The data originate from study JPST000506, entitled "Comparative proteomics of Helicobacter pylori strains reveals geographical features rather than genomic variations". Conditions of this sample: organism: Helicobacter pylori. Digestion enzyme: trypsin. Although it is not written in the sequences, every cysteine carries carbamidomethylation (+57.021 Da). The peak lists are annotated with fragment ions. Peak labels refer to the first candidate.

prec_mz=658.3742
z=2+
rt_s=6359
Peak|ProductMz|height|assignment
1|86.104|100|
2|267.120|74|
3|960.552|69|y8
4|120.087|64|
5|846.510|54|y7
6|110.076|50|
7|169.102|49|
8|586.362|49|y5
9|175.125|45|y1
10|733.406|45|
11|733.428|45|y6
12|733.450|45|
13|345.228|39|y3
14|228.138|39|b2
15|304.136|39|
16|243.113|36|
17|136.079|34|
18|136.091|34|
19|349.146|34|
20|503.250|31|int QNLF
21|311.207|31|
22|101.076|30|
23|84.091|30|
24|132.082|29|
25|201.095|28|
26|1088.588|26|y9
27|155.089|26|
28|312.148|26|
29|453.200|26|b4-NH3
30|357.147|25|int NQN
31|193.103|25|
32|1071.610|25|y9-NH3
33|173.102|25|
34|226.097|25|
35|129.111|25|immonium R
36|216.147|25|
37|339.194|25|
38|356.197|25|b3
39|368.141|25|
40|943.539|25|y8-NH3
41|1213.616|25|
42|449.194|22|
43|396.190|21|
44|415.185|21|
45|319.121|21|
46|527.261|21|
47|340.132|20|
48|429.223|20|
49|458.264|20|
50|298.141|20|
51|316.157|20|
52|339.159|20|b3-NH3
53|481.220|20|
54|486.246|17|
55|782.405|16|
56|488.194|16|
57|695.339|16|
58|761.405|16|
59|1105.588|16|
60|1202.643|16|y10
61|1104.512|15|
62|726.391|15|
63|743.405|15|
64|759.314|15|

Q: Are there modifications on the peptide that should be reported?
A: No, none to report.

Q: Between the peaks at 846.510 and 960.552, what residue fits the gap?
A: The gap equals 114.042 and corresponds to asparagine (N), which has a residue mass of 114.043.

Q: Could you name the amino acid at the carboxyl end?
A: Arginine (R).

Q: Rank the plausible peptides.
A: INQNLFLQGLR (0.99)

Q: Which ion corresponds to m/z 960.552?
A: Identity of m/z 960.552: y8 - the last 8 residues (NLFLQGLR), charge 1+.